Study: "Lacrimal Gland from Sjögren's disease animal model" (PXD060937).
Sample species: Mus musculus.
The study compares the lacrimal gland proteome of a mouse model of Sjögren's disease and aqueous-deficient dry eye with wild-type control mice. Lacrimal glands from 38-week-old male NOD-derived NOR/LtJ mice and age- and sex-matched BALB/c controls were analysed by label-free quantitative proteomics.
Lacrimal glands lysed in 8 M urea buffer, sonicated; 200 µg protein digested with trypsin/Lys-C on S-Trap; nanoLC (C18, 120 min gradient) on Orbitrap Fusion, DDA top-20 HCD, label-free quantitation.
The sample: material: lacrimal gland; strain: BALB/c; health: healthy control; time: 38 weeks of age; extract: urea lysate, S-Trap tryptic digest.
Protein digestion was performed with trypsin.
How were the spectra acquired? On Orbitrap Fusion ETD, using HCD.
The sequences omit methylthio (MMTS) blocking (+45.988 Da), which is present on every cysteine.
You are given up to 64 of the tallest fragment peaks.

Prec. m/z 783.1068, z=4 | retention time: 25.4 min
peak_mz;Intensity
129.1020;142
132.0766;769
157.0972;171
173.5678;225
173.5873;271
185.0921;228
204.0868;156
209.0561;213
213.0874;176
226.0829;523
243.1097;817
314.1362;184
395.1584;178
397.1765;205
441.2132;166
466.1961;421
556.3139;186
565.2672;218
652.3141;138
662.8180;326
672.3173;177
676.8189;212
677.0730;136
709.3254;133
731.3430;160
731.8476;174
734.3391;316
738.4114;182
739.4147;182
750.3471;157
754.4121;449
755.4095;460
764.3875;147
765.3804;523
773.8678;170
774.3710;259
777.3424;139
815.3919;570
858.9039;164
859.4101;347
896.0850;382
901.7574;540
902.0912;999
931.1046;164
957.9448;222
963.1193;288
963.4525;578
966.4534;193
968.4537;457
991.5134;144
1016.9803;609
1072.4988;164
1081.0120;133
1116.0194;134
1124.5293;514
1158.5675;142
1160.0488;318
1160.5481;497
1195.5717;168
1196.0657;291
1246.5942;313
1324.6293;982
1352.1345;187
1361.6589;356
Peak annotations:
734.3391 → y7
968.4537 → y9 +PH
1324.6293 → y13
662.8180 → y13(2+)
731.3430 → y14(2+) +H
815.3919 → y16(2+) +PA
858.9039 → y17(2+) +S
966.4534 → y19(2+) +QS
1016.9803 → y20(2+) +T
1081.0120 → y21(2+) +Q
1124.5293 → y22(2+) +S
1160.0488 → y23(2+) +A
1195.5717 → y24(2+) +A
1352.1345 → y27(2+) +PDT
901.7574 → y27(3+)
963.1193 → y29(3+) +PS
243.1097 → b2 +NQ
129.1020 → y1-H2O
957.9448 → y19-NH3(2+)
1116.0194 → y22-NH3(2+)
226.0829 → b2-NH3
1072.4988 → b22-H2O(2+)
314.1362 → PDT internal
397.1765 → PSPD internal
731.8476 → y14(2+) iso1
902.0912 → y27(3+) iso1
963.4525 → y29(3+) iso1
1160.5481 → y23(2+) iso1
1196.0657 → y24(2+) iso1
Possible sequences:
- NQPSPDTAASQTQSSPAHPSATPHGQESGEK	90%
Modified residues: none
Formula: C127H197N41O52
Bonds covered: 14 of 30
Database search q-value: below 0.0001
Organism: Mus musculus
Measured neutral mass: 3128.398 Da
Order not fixed by the main ion series: N1-Q2, P3-S4, P5-T7, Q13-S14, P16-A17, P19-T22, P23-H24, G25-K31